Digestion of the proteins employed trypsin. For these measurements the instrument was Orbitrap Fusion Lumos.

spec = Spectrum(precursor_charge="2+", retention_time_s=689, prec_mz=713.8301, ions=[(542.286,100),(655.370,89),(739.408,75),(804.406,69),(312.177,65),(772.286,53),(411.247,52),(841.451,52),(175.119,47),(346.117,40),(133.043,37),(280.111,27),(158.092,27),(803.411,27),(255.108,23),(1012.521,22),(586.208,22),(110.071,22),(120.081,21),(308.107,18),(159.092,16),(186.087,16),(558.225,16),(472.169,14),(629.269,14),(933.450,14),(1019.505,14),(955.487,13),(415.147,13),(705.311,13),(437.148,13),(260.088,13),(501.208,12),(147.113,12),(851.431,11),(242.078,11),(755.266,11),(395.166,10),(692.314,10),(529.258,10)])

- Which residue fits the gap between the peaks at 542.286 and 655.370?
  A gap of 113.084 fits leucine or isoleucine (L/I), residue mass 113.084.

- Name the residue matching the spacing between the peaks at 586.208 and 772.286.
  The match is tryptophan (W): gap 186.078, residue mass 186.079.

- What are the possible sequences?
  [Gln->pyro-Glu]-QTSDGNWLMVHR, very strong

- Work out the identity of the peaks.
  175.119 y1, 312.177 y2, 411.247 y3, 542.286 y4, 655.370 y5, 841.451 y6, 955.487 y7, 1012.521 y8, 415.147 b4, 472.169 b5, 586.208 b6, 772.286 b7, 158.092 y1-NH3, 755.266 b7-NH3, 705.311 prec-NH3^2, 242.078 int SDG-H2O, 260.088 int SDG, 110.071 immonium H, 159.092 immonium W

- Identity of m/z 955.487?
  m/z 955.487: y7, the last 7 residues (NWLMVHR), charge 1+.

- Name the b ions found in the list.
  b4, b5, b6 and b7.